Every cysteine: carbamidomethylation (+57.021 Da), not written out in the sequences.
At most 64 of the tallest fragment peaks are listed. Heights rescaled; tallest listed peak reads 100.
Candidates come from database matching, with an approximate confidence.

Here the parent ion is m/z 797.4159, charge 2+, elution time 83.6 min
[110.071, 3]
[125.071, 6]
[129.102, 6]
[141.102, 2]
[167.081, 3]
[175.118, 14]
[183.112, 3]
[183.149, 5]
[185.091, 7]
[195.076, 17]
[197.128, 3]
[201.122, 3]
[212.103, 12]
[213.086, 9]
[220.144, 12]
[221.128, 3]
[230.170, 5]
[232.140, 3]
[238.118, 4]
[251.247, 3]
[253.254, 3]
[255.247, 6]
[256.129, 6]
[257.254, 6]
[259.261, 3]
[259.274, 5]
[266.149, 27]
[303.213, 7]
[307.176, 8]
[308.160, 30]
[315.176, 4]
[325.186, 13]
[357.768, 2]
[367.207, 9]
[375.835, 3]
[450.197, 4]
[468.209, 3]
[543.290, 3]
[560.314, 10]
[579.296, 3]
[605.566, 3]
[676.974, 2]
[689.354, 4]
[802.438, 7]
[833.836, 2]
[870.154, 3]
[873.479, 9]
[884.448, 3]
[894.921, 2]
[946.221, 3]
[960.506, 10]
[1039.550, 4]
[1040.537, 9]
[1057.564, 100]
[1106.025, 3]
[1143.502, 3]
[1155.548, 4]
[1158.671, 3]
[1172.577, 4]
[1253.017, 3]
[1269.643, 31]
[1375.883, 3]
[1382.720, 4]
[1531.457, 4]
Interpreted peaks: {"internal-PS-H2O": 167.08, "y1+": 175.12, "internal-PS": 185.09, "b2-NH3+": 195.08, "b2+": 212.10, "internal-PD": 213.09, "internal-PSA-H2O": 238.12, "internal-PSA": 256.13, "y2+": 303.21, "b3-H2O+": 307.18, "b3-NH3+": 308.16, "b3+": 325.19, "internal-PDPSA": 468.21, "y4-NH3+": 543.29, "y4+": 560.31, "y5+": 689.35, "y6+": 802.44, "y7+": 873.48, "y8+": 960.51, "y9-H2O+": 1039.55, "y9-NH3+": 1040.54, "y9+": 1057.56, "y10+": 1172.58, "y11+": 1269.64, "y12+": 1382.72}
First choice: NPLPDPSAIEQEKR 99%
Modified residues: none
Formula: C68H112N20O24
Calculated monoisotopic mass: 1592.8158 Da
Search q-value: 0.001
From protein: Thymosin beta (MGAL_10B004180, A0A8B6DGC1)
Position in protein: 111-124
Protein's organism: Mytilus galloprovincialis
Observed mass: 1592.817 Da
Order taken from the database: N1-P2, Q11-E12

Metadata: Origin (species): Mytilus galloprovincialis. Sample conditions: run type: fraction series; material: hemocytes; tmt mix: 5 control and 5 Vibrio splendidus infected pools; fraction: high pH fraction 1. Proteins were proteolysed with trypsin. Instrument: LTQ Orbitrap Elite.